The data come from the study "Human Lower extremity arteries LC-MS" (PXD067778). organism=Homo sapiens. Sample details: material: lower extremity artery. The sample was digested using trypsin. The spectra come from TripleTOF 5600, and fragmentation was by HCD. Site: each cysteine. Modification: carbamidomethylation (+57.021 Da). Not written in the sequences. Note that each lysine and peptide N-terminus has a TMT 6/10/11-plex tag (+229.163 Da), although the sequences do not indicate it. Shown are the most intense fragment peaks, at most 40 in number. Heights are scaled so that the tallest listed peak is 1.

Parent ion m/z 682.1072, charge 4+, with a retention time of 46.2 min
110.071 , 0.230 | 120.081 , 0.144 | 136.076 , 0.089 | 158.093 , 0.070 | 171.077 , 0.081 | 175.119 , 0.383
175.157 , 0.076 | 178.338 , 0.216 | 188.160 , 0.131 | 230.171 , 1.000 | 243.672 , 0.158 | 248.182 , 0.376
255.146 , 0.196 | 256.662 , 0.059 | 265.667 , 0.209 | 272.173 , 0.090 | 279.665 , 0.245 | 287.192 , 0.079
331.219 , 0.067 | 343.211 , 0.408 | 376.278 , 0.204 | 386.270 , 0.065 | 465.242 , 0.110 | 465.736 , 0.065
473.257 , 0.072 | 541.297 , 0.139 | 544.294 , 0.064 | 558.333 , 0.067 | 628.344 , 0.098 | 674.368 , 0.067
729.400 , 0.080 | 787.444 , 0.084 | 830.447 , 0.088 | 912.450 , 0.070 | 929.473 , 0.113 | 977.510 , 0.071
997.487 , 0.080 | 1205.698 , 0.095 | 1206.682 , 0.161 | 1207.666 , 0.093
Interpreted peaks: Imm-F 120.081 | y1-NH3 158.093 | y1 175.119 | intact tag 230.171 | y2-NH3 255.146 | y2 272.173 | b3++ 279.665 | y3 343.211 | b1 386.270 | b3-NH3 541.297 | y6 628.344 | y17+++ 674.368 | y7 729.400 | y8 830.447 | b7-CH4SO 929.473 | y9 977.510
Sequence: RGDM[+15.9949]SSNPAKETFTTGLDAPR, almost certain, 99%
Modifications: oxidation on M4; Calculated mass: 2724.3907 Da; Precursor error: +3.3 ppm; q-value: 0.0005; Protein match: Tenascin (TNC, P24821); Position in protein: 877-897; Species: Homo sapiens; Measured neutral mass: 2724.400 Da; Residues the ladder does not order: G2-D3, S5-T12, G16-D18